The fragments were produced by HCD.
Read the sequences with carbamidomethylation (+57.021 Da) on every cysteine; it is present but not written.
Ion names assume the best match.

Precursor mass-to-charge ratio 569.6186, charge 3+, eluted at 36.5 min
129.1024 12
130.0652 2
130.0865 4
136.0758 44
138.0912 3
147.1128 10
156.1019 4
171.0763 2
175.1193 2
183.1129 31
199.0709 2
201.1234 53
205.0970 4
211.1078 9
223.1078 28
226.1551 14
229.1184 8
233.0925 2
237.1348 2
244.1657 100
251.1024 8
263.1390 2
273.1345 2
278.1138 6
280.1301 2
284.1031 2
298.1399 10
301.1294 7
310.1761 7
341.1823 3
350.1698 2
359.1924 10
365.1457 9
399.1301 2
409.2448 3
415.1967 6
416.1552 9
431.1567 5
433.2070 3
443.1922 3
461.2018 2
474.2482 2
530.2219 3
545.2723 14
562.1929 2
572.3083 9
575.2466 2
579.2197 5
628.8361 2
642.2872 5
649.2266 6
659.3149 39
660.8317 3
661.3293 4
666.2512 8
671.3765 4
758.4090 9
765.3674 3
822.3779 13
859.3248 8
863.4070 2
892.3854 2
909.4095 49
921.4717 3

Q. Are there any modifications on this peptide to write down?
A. No.

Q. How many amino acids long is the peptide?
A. A total of 14 residues.

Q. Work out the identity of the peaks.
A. {"y1": 147.1128, "y2": 244.1657, "y3": 359.1924, "y4": 545.2723, "y5": 659.3149, "y6": 822.3779, "y7": 909.4095, "y1-H2O": 129.1024, "y1-NH3": 130.0865, "y2-H2O": 226.1551, "y3-H2O": 341.1823, "y5-NH3": 642.2872, "y7-NH3": 892.3854, "int. LD-CO": 201.1234, "int. SY-CO": 223.1078, "int. LD": 229.1184, "int. SY-H2O": 233.0925, "int. SY": 251.1024, "int. NW-CO": 273.1345, "int. YN": 278.1138, "int. NW": 301.1294, "int. VSY": 350.1698, "int. SYN": 365.1457, "int. NWD": 416.1552, "int. YNWD": 579.2197, "Imm-Y": 136.0758}

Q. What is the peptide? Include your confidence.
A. RGLDKEVSYNWDPK
ID confidence: 90%
Runners-up: none in contention

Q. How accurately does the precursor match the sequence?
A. Calculated m/z: 569.6214; error: -4.9 ppm.